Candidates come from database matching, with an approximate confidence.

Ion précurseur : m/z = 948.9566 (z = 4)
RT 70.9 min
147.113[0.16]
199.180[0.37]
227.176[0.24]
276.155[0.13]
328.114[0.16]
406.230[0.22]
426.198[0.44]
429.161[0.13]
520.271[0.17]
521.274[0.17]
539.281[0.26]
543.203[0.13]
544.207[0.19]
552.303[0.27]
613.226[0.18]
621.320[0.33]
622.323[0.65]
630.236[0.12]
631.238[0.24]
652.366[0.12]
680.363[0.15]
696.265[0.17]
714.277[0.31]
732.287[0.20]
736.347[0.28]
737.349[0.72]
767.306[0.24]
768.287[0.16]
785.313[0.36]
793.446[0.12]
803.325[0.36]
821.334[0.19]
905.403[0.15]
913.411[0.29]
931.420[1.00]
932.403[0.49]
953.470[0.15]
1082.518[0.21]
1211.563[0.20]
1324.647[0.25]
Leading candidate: LITGC[Carbamidomethyl]YNILANHADPNSGLDESILEEC[Carbamidomethyl]LQYLEK (probable)
Calculated monoisotopic mass: 3791.8022 Da
Precursor mass error: -1.3 ppm
Share of listed intensity explained: 21%
Source protein: E3 ubiquitin-protein ligase UBR4 (UBR4, Q5T4S7)
Species: Homo sapiens
Residues whose order the peaks leave open: T3-I23, Y30-L31
Fragment ions: 147.11 = y1, 199.18 = a2, 227.18 = b2, 276.16 = y2, 552.30 = y4, 680.36 = y5, 793.45 = y6, 953.47 = y7, 1082.52 = y8, 1211.56 = y9, 1324.65 = y10

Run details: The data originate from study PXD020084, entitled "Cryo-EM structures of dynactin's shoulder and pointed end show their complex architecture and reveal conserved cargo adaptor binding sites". The origin of the sample is Homo sapiens. Experimental condition: run type: fraction series; material: purified dynactin complex from brain; treatment: BS3 crosslinking; dose: 1.5 mM BS3; time: 2 hours crosslinking at 4 °C; extract: peptide size exclusion crosslink enrichment; fraction: SEC fraction 9. Cleaved with trypsin. MS instrument: Orbitrap Fusion Lumos.